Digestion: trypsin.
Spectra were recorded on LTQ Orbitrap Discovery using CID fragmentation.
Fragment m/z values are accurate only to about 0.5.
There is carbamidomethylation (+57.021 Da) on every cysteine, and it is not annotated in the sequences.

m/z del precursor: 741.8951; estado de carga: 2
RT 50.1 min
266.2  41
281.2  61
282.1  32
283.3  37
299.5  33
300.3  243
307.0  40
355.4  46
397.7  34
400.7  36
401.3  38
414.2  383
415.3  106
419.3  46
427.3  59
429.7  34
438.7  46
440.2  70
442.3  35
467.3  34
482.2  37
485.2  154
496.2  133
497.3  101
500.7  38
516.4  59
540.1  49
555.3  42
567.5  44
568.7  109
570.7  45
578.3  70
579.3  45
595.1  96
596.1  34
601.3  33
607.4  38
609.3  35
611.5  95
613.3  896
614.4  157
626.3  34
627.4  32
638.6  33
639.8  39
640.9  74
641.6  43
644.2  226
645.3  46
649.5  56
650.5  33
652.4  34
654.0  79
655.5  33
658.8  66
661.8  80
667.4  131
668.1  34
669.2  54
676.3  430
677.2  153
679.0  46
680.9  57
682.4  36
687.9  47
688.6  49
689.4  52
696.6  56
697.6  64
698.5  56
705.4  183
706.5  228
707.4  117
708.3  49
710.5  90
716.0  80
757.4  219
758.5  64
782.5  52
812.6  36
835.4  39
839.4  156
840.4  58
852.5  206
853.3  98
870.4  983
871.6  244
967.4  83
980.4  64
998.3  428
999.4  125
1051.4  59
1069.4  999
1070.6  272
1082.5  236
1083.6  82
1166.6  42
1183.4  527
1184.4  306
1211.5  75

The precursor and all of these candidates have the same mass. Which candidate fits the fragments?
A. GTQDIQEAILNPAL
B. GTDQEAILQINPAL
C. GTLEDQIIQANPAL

C, sequence GTLEDQIIQANPAL.

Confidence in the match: 99%
Peak identities:
- 300.3: y3
- 414.2: y4
- 415.3: y4 13C
- 485.2: y5
- 595.1: y6-H2O
- 596.1: y6-H2O 13C
- 613.3: y6
- 614.4: y6 13C
- 626.3: b6-H2O
- 644.2: b6
- 645.3: b6 13C
- 757.4: b7
- 758.5: b7 13C
- 839.4: y8
- 840.4: y8 13C
- 852.5: b8-H2O
- 870.4: b8
- 871.6: b8 13C
- 967.4: y9
- 980.4: b9-H2O
- 998.3: b9
- 999.4: b9 13C
- 1051.4: b10-H2O
- 1069.4: b10
- 1070.6: b10 13C
- 1082.5: y10
- 1083.6: y10 13C
- 1166.6: b11-NH3
- 1183.4: b11
- 1184.4: b11 13C
- 1211.5: y11